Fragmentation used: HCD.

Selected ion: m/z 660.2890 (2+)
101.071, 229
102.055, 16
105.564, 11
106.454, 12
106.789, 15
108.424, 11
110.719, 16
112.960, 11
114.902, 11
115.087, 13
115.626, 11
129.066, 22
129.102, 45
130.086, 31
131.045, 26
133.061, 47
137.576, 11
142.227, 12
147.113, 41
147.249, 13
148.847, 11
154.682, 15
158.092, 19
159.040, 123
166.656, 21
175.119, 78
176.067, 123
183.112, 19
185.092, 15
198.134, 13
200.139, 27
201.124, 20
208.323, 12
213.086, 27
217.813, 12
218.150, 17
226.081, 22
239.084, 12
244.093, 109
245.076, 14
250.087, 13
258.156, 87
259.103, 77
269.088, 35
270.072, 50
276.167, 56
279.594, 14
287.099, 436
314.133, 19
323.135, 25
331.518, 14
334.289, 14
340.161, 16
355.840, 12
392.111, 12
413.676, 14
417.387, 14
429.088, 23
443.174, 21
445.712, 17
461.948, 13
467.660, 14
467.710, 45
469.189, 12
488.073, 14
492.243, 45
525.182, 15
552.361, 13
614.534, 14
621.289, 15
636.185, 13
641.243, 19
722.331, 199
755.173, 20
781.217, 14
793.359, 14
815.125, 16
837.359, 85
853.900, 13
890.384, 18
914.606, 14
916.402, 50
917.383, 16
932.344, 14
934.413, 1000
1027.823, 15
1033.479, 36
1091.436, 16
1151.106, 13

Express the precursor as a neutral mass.
The neutral mass is 1318.563 Da, from (m/z − 1.00728) × 2.

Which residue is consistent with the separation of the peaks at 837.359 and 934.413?
Observed 97.054, residue mass 97.053, matched to proline (P).

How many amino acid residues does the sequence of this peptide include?
It contains 11 residues.

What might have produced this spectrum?
[+43.0058]-DQVPDTESETR 99%

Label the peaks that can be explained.
175.119: y1
276.167: y2
492.243: y4
621.289: y5
722.331: y6
837.359: y7
934.413: y8
467.710: y8++
1033.479: y9
159.040: b1
287.099: b2
158.092: y1-NH3
258.156: y2-H2O
916.402: y8-H2O
917.383: y8-NH3
269.088: b2-H2O
270.072: b2-NH3
131.045: a1
259.103: a2
185.092: PD-CO internal
213.086: PD internal
314.133: PDT internal
443.174: PDTE internal
101.071: imm Q
102.055: imm E

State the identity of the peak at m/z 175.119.
That peak, m/z 175.119, is y1: the last residue (R), charge 1+.

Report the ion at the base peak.
The ion observed at m/z 934.413 is y8. It represents the last 8 residues (PDTESETR), charge 1+.